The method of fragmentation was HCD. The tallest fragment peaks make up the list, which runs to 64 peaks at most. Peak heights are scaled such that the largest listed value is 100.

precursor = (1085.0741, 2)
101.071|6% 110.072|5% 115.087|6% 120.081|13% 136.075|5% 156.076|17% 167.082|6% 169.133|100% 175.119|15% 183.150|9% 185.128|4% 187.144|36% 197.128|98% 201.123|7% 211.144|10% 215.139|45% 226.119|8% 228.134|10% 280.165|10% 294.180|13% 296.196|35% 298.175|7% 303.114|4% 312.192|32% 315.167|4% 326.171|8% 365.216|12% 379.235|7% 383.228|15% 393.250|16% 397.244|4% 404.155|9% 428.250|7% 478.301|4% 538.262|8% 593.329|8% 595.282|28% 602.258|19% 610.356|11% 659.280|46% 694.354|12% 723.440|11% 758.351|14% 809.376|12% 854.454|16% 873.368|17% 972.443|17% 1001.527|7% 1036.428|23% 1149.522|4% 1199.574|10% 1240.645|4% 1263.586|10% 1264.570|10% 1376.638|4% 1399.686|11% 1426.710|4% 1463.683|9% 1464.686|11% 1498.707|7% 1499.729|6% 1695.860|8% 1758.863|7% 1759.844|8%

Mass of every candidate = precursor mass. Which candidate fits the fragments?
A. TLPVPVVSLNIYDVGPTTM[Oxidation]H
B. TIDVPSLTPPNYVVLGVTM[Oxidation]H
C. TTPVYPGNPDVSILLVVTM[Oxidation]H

The peptide is TLPVPVVSLNIYDVGPTTM[Oxidation]H (A).

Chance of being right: 90%
Annotated peaks: 197.13 b2-H2O, 659.28 y6, 215.14 b2, 187.14 a2, 296.20 internal VPV, 312.19 b3, 595.28 y6-CH4SO, 1036.43 y9, 602.26 y5, 873.37 y8, 156.08 y1, 972.44 y9-CH4SO, 393.25 b4-H2O, 383.23 internal PVVS, 758.35 y7, 294.18 b3-H2O, 809.38 y8-CH4SO, 694.35 y7-CH4SO, 1399.69 y13-CH4SO, 1464.69 y13 isotope, 610.36 internal PVVSLN, 1263.59 y11, 228.13 internal LN, 1199.57 y11-CH4SO, 211.14 internal LP, 1463.68 y13, 404.16 y3, 183.15 internal LP-CO, 538.26 y5-CH4SO, 1758.86 y16, 201.12 internal SL, 428.25 internal SLNI, 110.07 H immonium, 136.08 Y immonium, 303.11 y2, 315.17 internal SLN, 1149.52 y10, 1376.64 y12